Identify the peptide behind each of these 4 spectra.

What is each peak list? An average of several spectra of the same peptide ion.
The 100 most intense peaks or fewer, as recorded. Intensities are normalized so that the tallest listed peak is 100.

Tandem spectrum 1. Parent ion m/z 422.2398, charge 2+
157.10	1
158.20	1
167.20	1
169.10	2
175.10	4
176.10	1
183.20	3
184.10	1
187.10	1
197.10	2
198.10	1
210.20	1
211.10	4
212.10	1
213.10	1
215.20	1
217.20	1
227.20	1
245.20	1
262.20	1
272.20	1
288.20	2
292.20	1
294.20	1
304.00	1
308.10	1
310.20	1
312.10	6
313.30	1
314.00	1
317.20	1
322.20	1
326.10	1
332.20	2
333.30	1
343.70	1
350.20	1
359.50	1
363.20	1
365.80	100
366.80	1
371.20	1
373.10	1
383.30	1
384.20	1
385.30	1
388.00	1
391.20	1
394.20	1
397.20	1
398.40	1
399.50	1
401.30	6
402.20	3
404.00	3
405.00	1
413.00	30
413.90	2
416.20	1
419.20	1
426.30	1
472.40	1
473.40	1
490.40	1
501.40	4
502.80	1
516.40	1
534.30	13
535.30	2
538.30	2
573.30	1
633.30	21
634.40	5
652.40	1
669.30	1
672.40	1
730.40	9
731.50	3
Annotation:
y1+: 175.10
a2+: 183.20
b2+: 211.10
y6++: 365.80
y3-H2O+: 401.30
prec-H2O++: 413.00
y4+: 534.30
y4+ M+1: 535.30
y5+: 633.30
y5+ M+1: 634.40
y6+: 730.40
y6+ M+1: 731.50
Putative IDs:
1. IPVDPFR - confident, 98%

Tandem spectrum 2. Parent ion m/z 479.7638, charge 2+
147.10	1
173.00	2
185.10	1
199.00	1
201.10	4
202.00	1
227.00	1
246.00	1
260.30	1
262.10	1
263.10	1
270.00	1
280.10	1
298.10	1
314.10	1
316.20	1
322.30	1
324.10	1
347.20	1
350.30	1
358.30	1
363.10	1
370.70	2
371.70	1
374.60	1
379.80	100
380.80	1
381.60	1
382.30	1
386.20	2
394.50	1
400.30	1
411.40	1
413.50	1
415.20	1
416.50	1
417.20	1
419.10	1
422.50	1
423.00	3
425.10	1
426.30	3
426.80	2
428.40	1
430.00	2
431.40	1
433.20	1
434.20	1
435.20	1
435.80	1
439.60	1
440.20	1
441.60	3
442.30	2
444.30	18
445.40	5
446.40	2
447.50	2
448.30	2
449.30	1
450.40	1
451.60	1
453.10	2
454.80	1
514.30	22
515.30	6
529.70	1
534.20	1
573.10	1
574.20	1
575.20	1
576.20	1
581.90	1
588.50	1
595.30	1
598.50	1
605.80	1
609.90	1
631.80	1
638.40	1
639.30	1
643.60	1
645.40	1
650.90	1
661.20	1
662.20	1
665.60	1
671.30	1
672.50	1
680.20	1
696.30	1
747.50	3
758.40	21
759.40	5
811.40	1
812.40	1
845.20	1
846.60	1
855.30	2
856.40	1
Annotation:
b2+: 201.10
y7++: 379.80
y7+: 758.40
y7+ M+1: 759.40
Putative IDs:
1. LSPSQVAEK - confident, 99%

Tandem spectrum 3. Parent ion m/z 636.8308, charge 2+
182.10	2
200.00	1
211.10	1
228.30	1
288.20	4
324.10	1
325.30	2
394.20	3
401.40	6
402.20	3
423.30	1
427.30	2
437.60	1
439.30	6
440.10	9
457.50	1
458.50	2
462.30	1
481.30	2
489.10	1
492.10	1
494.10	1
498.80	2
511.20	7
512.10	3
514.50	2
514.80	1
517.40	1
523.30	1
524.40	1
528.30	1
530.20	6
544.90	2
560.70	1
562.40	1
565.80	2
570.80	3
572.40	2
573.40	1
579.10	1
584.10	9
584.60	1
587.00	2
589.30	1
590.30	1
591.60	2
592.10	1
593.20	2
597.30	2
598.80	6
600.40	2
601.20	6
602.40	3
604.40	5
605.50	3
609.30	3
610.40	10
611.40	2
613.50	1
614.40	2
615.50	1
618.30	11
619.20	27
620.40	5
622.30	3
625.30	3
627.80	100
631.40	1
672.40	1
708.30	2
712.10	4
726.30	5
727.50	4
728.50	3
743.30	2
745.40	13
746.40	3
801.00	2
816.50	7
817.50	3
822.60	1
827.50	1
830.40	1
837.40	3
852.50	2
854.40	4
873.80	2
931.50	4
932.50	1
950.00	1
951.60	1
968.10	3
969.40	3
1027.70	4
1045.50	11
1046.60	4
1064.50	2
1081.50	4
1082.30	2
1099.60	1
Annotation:
y2+: 288.20
y3+: 401.40
b4-H2O+: 439.30
b4-NH3+: 440.10
b5-NH3+: 511.20
b5-NH3+ M+1: 512.10
y4+: 530.20
b6-NH3+: 625.30
prec-H2O++: 627.80
b7-NH3+: 726.30
b7+: 743.30
y6+: 745.40
y6+ M+1: 746.40
y7+: 816.50
y7+ M+1: 817.50
b8-H2O+: 854.40
y8+: 931.50
y8+ M+1: 932.50
y9+: 1045.50
y9+ M+1: 1046.60
b10-NH3+: 1081.50
b10-NH3+ M+1: 1082.30
Putative IDs:
1. QVNDANTELLR - confident, 99%

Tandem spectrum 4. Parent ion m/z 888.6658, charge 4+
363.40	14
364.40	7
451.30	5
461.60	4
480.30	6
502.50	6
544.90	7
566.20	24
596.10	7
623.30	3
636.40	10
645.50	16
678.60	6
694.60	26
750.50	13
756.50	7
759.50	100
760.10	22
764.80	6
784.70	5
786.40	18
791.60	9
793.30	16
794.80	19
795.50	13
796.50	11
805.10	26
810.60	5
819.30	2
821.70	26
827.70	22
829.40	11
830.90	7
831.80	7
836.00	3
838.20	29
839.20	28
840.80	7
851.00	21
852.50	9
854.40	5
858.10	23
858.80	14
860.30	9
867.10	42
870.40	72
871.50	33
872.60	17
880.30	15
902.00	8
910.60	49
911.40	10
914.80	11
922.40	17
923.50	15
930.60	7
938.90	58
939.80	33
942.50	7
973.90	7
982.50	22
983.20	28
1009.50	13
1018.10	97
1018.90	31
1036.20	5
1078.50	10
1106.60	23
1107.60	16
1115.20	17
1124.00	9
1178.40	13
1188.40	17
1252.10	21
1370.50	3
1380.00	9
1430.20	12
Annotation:
y3+: 451.30
y4+: 566.20
b15++: 759.50
y6+: 793.30
b16++: 794.80
b17-H2O++: 829.40
b18-H2O++: 858.10
b18++: 867.10
y15++: 910.60
y7+: 922.40
y16++: 938.90
y17++: 982.50
y18++: 1018.10
b11+: 1106.60
b11+ M+1: 1107.60
b23++: 1124.00
y9+: 1178.40
b25++: 1252.10
Putative IDs:
1. LAQLQAEHGSAPSNIASGPSSNQQQQEVQDEM[Oxidation]R - fairly confident, 90%

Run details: Derived from Schizosaccharomyces pombe. Fragmentation method: CID. Fragments were measured at unit resolution, so match them within 0.5 m/z.